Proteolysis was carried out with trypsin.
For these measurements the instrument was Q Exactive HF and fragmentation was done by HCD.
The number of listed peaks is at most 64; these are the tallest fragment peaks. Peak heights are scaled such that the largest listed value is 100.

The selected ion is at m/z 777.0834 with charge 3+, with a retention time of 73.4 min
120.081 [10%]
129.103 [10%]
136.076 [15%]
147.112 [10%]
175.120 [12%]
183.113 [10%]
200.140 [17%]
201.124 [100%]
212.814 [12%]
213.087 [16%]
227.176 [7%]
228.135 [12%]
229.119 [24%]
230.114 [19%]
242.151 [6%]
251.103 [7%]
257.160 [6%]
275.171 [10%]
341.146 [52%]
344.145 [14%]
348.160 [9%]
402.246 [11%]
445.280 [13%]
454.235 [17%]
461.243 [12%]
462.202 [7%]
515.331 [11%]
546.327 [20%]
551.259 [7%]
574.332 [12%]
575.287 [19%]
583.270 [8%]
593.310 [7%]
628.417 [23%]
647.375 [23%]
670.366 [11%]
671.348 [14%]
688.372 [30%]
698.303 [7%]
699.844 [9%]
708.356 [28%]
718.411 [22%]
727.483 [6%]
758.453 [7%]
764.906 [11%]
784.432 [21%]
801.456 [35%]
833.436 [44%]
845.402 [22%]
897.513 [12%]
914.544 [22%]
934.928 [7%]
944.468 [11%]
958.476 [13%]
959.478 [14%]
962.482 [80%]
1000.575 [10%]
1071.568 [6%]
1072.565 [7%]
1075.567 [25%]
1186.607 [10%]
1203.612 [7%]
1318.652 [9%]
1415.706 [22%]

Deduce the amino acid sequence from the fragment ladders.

A neutral mass of 2328.228 Da follows from the precursor at m/z 777.0834 with charge 3+.

y ions, from the C-terminus, starting at water plus a proton (19.018):
y1 147.112: +128.094 = K
y2 275.171: +128.059 = Q
y4 445.280: +170.109 = possibly A + V, or G + L/I (order not shown)
y5 546.327: +101.047 = T
y6 647.375: +101.048 = T
y7 718.411: +71.036 = A
y8 833.436: +115.025 = D
y9 962.482: +129.046 = E
y10 1075.567: +113.085 = L/I
y11 1203.612: +128.045 = Q
y12 1318.652: +115.040 = D
y13 1415.706: +97.054 = P
Subtract the last y ion from the whole peptide (MH+): 913.53 = a gap, not read here

Reading the b ions from the N-terminus, with a proton (1.007) as the start:
b2 228.135: +227.128 = possibly A + R, or L/I + N, or Q + V (order not shown)
b4 462.202: +234.067 = possibly M(+15.99) + S (order not shown)
b5 575.287: +113.085 = L/I
b6 688.372: +113.085 = L/I
b7 801.456: +113.084 = L/I
b8 914.544: +113.088 = L/I

From these steps alone: [gap 227.128][gap 234.067]LLLLPDQLEDATT[gap 170.109]QK. L stands for leucine or isoleucine, which have the same mass.

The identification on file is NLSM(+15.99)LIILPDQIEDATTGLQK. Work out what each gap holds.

- NL: calculated 227.127, observed 227.128
- SM(+15.99): calculated 234.067, observed 234.067
- GL: calculated 170.106, observed 170.109
The whole peptide comes to 2328.225 Da, against 2328.228 measured.

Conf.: very strong, 99%
Fragment annotation: y1-H2O at 129.103 | y1 at 147.112 | internal LS-H2O at 183.113 | a2 at 200.140 | internal LS at 201.124 | internal PD at 213.087 | internal LI at 227.176 | b2 at 228.135 | internal QI at 242.151 | y2-H2O at 257.160 | y2 at 275.171 | internal PDQ at 341.146 | internal LSM(+15.99) at 348.160 | y4 at 445.280 | internal LSM(+15.99)L at 461.243 | b4 at 462.202 | y5 at 546.327 | b5 at 575.287 | internal PDQIE at 583.270 | y11-H2O^2 at 593.310 | y6 at 647.375 | b6-H2O at 670.366 | b6-NH3 at 671.348 | b6 at 688.372 | internal PDQIED at 698.303 | y13-NH3^2 at 699.844 | y13^2 at 708.356 | y7 at 718.411 | y14^2 at 764.906 | b7-NH3 at 784.432 | b7 at 801.456 | y8 at 833.436 | b8-NH3 at 897.513 | b8 at 914.544 | y9-H2O at 944.468 | y9 at 962.482 | y10 at 1075.567 | y11-NH3 at 1186.607 | y11 at 1203.612 | y12 at 1318.652 | y13 at 1415.706
Likely interfering peptide: STESEEVFEGEYNTVLIAVGR, 3+, precursor 777.05. Ions: y1 at 175.120 | y4 at 402.246 | y5 at 515.331 | y6 at 628.417 | y7 at 727.483